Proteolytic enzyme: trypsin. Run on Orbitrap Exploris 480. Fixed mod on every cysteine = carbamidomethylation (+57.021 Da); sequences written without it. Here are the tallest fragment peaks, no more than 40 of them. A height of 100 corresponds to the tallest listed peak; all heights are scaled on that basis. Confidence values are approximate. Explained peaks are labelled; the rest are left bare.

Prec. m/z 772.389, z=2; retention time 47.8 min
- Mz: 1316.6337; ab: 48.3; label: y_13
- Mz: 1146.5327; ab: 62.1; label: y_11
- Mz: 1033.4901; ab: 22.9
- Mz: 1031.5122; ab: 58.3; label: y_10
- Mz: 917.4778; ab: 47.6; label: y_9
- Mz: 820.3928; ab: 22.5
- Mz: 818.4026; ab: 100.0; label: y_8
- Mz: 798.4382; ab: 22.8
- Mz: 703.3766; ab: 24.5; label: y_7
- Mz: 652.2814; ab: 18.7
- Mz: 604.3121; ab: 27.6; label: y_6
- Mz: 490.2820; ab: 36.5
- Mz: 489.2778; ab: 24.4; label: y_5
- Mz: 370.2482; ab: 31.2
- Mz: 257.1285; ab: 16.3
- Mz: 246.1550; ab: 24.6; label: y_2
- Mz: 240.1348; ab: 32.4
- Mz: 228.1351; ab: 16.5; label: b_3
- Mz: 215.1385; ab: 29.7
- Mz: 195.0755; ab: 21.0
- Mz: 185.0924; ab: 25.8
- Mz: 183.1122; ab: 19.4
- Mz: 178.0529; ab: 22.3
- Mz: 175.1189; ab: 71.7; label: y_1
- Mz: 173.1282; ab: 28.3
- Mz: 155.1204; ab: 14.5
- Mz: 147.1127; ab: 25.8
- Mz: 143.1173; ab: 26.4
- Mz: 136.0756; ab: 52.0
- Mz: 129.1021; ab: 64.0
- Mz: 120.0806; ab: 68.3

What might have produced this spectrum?
1. AGVGLDNVDVDAATAR (99%)

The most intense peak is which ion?
Ion: y_8. m/z: 818.4026. Corresponds to the last 8 residues (DVDAATAR), charge 1+.